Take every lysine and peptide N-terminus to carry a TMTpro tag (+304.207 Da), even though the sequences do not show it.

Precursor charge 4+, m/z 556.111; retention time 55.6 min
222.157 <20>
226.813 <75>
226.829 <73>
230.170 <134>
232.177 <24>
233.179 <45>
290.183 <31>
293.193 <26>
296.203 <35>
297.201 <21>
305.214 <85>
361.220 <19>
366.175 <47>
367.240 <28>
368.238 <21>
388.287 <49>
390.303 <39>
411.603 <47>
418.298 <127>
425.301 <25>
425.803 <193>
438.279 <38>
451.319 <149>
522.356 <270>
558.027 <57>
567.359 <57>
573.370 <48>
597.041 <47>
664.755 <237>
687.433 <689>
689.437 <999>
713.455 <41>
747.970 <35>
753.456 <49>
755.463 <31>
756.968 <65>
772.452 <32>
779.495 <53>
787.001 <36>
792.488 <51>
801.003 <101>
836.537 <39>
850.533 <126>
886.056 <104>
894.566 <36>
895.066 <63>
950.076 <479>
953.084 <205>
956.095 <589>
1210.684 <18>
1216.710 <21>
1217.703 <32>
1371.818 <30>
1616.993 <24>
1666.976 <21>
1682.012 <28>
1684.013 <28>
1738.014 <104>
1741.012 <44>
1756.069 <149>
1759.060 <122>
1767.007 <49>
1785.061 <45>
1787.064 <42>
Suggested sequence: IKPERPLSAVAK (very strong, 99%)
Mods: only the fixed ones
Chemical formula: C83[13C]21H180N20[15N]6O25
Share of listed intensity explained: 24%
Bonds covered: 8 of 11
Protein match: AMP-ligase (Bd3151, Q6MIK4)
Position in protein: 85-96
Species: Bdellovibrio bacteriovorus
Precursor neutral mass: 2220.415 Da
Termini: one end was not made by the enzyme
Order not shown by the fragments: P3-E4, P6-L7, S8-A9
Ions assigned: [(451.319, "y_1"), (522.356, "y_2"), (779.495, "y_5"), (573.370, "y_8++"), (1371.818, "y_10"), (418.298, "b_1"), (425.803, "b_2++"), (411.603, "b_5+++"), (801.003, "b_9++"), (850.533, "b_10++"), (567.359, "b_10+++"), (886.056, "b_11++"), (438.279, "y_6-NH3++"), (713.455, "b_7-NH3++"), (756.968, "b_8-NH3++"), (792.488, "b_9-NH3++"), (390.303, "a_1"), (305.214, "cleaved tag")]

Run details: Cleavage enzyme: trypsin. These spectra were measured on Orbitrap Fusion Lumos.